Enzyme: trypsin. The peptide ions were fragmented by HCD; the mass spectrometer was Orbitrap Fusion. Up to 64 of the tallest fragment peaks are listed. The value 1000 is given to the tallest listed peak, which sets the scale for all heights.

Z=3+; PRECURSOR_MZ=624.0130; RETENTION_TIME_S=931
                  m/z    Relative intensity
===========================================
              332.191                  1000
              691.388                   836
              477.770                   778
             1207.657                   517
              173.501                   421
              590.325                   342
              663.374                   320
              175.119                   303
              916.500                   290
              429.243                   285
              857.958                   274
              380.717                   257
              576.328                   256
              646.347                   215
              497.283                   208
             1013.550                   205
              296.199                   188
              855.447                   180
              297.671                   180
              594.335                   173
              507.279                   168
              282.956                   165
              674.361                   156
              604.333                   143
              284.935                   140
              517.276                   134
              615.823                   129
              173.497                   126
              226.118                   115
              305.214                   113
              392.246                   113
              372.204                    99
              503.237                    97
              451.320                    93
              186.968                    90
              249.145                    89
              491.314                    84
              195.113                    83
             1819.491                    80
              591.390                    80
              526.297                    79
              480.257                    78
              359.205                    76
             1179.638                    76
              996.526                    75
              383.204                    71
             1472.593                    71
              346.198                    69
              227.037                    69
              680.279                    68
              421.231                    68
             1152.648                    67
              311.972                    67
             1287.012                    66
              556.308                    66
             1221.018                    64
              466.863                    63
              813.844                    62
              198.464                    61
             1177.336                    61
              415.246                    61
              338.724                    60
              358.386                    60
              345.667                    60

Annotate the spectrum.
y1 (175.119); y4 (497.283); y4(2+) (249.145); y5 (594.335); y5(2+) (297.671); y6 (691.388); y6(2+) (346.198); y8 (916.500); y9 (1013.550); y9(2+) (507.279); y11 (1207.657); y11(2+) (604.333); b1 (392.246); b3 (663.374); b3(2+) (332.191); b4(2+) (380.717); b5(2+) (429.243); b6(2+) (477.770); b7(2+) (526.297); b8 (1179.638); b8(2+) (590.325); y3-17 (383.204); y4-17 (480.257); y6-17 (674.361); y9-17 (996.526); b3-17 (646.347); b4-17(2+) (372.204); int PP (195.113); int PQ (226.118); int PPPPQ (517.276); whole tag (305.214)

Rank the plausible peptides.
[+304.2071]-SRDPPPPQPPPPQR (99%)